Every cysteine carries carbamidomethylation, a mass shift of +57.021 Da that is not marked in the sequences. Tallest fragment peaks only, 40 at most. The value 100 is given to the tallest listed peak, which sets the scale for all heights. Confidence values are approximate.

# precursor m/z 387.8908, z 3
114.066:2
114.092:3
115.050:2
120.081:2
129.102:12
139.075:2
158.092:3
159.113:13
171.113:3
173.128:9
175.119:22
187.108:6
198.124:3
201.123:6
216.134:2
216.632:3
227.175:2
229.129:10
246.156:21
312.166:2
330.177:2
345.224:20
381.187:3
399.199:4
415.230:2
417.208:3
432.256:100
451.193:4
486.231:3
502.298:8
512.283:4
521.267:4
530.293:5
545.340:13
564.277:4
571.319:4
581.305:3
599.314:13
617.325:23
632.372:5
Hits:
1. GGSKSISISVAR, very high
Modified residues: none; Molecular formula: C48H88N16O17; Backbone bonds with an ion: 9 of 11; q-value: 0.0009; Precursor neutral mass: 1160.651 Da; Cleavage: one end was not made by the enzyme; Order not fixed by the main ion series: S3-K4
Annotation:
114.066:2 [unknown]
114.092:3 [unknown]
115.050:2 [b2+]
120.081:2 [unknown]
129.102:12 [unknown]
139.075:2 [unknown]
158.092:3 [y1-NH3+]
159.113:13 [internal SV-CO]
171.113:3 [internal VA]
173.128:9 [internal SI-CO]
175.119:22 [y1+]
187.108:6 [internal SV]
198.124:3 [internal SK-H2O]
201.123:6 [internal SI]
216.134:2 [internal SK]
216.632:3 [y4++]
227.175:2 [unknown]
229.129:10 [y2-NH3+]
246.156:21 [y2+]
312.166:2 [b4-H2O+]
330.177:2 [b4+]
345.224:20 [y3+]
381.187:3 [unknown]
399.199:4 [b5-H2O+]
415.230:2 [y4-NH3+]
417.208:3 [b5+]
432.256:100 [y4+]
451.193:4 [unknown]
486.231:3 [unknown]
502.298:8 [a6+]
512.283:4 [b6-H2O+]
521.267:4 [unknown]
530.293:5 [b6+]
545.340:13 [y5+]
564.277:4 [unknown]
571.319:4 [unknown]
581.305:3 [unknown]
599.314:13 [b7-H2O+]
617.325:23 [b7+]
632.372:5 [y6+]

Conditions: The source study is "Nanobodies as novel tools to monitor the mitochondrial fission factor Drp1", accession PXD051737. Biological source: Homo sapiens. Conditions of this sample: strain: U2OS; material: cell lysate pull-down (bound fraction); extract: nanotrap immunoprecipitation. Protein cleavage by trypsin. Acquisition instrument: Q Exactive HF. Charge deconvolution was applied to those fragments whose charge was readable.